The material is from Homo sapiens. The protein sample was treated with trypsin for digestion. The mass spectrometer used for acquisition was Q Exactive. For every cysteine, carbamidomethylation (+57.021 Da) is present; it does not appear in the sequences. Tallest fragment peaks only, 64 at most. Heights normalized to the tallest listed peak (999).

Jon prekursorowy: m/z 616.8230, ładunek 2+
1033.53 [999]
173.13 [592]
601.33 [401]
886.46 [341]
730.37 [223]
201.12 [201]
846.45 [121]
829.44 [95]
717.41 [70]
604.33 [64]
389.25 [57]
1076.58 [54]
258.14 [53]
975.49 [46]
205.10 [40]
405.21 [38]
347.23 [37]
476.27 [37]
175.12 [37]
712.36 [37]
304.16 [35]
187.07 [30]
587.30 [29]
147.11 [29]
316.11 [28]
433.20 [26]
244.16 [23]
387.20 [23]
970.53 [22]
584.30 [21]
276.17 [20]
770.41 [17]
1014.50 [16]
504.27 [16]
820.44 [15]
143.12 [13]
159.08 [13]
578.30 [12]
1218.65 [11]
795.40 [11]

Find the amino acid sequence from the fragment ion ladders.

Precursor at m/z 616.8230 and 2+, hence neutral mass 1231.631 Da.

y ladder, read from the C-terminal end, beginning with water plus a proton (19.018):
y1 147.11: +128.09 = K
y3 347.23: +200.12 = a gap, perhaps L/I + S, or T + V
y4 476.27: +129.04 = E
y5 604.33: +128.06 = Q
y6 717.41: +113.08 = L/I
y7 846.45: +129.04 = E
y8 975.49: +129.04 = E
Gap from the last y ion to MH+: 257.15 = a gap, perhaps E + K, or R + T

b series (read from the N-terminus; start 1.007, a proton):
b2 201.12: +200.11 = a gap, perhaps L/I + S, or T + V
b3 258.14: +57.02 = G

That gives [200.11]GEELQE[200.12]K; these steps do not settle the rest. Mass does not tell L from I, so L stands for either.

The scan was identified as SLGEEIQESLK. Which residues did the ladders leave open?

SL weighs 200.116, for the gap of 200.11.
SL weighs 200.116, for the gap of 200.12.
Its calculated mass is 1231.630 Da, and the precursor gives 1231.631.

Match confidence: 0.99
Peak assignments: 173.13 [a2], 201.12 [b2], 846.45 [y7], 717.41 [y6], 604.33 [y5], 258.14 [b3], 975.49 [y8], 347.23 [y3], 476.27 [y4], 587.30 [y5-NH3], 147.11 [y1], 316.11 [GEE internal], 1014.50 [y9-H2O]